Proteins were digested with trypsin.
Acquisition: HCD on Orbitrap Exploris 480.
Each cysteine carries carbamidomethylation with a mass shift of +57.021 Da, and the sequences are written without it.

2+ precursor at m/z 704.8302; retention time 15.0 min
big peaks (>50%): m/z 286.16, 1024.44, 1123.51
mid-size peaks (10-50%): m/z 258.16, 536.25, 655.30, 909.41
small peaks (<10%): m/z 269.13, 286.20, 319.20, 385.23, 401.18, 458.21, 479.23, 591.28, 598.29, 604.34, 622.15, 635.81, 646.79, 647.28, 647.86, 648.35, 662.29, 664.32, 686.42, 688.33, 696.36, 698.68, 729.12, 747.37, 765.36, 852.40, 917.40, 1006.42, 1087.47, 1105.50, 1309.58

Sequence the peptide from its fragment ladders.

The 2+ precursor at m/z 704.8302 corresponds to a neutral mass of 1407.646 Da.

y ladder (C-terminus first), start = water + proton (19.018):
y(n) 319.20: +300.18 = an unread stretch
y(n) 479.23: +160.03 = C(+57.02)
y(n) 536.25: +57.02 = G
y(n) 664.32: +128.07 = Q
y(n) 765.36: +101.04 = T
y(n) 852.40: +87.04 = S
y(n) 909.41: +57.01 = G
y(n) 1024.44: +115.03 = D
y(n) 1123.51: +99.07 = V
y(n) 1309.58: +186.07 = W
Intact peptide (MH+) less the final y ion: 99.07 = V

b ions in order from the N-terminus, measured from a proton (1.007):
b2 286.16: +285.15 = a gap consistent with E + R, or V + W
b3 385.23: +99.07 = V

Together the steps give VWVDGSTQGC[300.18], with each open stretch written as its mass.

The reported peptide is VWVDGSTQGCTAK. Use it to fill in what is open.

The gap of 300.18 is TAK, calculated 300.180.
The peptide's calculated mass is 1407.645 Da.

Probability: 0.99
Labelled peaks: 258.16 -> a2, 286.16 -> b2, 319.20 -> y3, 385.23 -> b3, 401.18 -> internal WVD, 479.23 -> y4, 536.25 -> y5, 646.79 -> y12-NH3^2+, 647.28 -> y6-NH3, 655.30 -> y12^2+, 664.32 -> y6, 765.36 -> y7, 852.40 -> y8, 909.41 -> y9, 1006.42 -> y10-H2O, 1024.44 -> y10, 1105.50 -> y11-H2O, 1123.51 -> y11, 1309.58 -> y12